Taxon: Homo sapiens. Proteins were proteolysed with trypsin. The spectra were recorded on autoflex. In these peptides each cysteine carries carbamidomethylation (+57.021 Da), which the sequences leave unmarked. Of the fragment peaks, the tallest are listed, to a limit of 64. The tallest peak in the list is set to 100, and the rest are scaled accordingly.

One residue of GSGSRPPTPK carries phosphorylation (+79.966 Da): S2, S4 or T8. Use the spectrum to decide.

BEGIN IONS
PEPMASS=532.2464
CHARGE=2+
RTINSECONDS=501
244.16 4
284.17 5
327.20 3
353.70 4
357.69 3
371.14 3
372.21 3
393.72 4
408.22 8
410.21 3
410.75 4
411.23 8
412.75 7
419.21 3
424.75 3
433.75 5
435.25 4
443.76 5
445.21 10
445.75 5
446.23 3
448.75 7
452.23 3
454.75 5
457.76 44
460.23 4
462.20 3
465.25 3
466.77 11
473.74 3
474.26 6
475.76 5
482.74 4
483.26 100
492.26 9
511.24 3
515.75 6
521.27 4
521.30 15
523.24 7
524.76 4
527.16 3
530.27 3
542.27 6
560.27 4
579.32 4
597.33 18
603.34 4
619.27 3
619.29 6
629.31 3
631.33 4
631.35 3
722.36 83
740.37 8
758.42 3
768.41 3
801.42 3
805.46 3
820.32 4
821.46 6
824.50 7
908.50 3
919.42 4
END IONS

T8 fits b_5 at 445.21, b_6 at 542.27 and y_5 at 619.29; the alternative, S4, fails to. The fragment evidence, b_5 at 445.21, b_6 at 542.27 and y_5 at 619.29, agrees with T8 but not with S2. The modification resides on T8; written in full, GSGSRPPT(+79.97)PK.

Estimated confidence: 99%
Annotated peaks: 483.26: precursor-H3PO4^2, 722.36: b_8-H3PO4, 521.30: y_5-H3PO4, 445.21: b_5, 411.23: y_8-H3PO4^2, 523.24: precursor-H2O^2, 542.27: b_6, 821.46: y_8-H3PO4, 619.29: y_5, 454.75: y_9-H3PO4^2, 244.16: y_2, 820.32: b_8, 919.42: y_8, 327.20: y_3-H3PO4, 908.50: y_9-H3PO4, 410.21: b_9-H3PO4^2